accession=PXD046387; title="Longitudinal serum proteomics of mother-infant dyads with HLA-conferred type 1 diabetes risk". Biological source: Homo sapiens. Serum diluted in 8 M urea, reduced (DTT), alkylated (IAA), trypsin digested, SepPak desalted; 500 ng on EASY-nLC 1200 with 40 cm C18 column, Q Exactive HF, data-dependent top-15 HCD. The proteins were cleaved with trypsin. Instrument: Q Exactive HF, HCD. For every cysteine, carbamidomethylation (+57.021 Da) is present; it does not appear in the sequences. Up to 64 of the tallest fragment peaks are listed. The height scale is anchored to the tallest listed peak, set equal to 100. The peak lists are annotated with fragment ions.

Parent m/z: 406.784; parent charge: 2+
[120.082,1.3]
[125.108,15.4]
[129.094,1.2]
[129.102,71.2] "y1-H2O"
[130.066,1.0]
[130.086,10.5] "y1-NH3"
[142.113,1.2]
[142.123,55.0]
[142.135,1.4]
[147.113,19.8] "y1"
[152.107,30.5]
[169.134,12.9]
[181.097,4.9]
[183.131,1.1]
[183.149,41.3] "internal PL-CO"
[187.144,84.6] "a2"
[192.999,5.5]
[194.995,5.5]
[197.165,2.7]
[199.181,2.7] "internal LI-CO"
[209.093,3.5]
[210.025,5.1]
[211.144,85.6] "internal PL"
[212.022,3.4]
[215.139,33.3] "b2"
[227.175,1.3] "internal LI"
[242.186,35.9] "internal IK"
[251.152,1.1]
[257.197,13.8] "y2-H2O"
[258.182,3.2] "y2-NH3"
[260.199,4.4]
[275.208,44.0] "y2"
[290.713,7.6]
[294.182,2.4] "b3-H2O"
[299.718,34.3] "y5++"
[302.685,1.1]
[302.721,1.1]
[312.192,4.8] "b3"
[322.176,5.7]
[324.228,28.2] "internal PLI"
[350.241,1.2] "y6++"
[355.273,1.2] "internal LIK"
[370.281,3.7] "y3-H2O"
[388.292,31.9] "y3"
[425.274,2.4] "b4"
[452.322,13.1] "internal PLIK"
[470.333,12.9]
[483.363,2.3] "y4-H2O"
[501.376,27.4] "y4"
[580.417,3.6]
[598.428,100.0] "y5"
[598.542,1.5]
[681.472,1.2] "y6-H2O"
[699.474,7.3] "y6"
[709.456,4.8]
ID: LTPLIKK - firm, 99%
PTMs: none
Calculated monoisotopic mass: 811.5531 Da
Share of listed intensity explained: 78%
Bond coverage: 6 of 6
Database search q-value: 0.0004
Measured neutral mass: 811.553 Da
Cleavage: one end was not made by the enzyme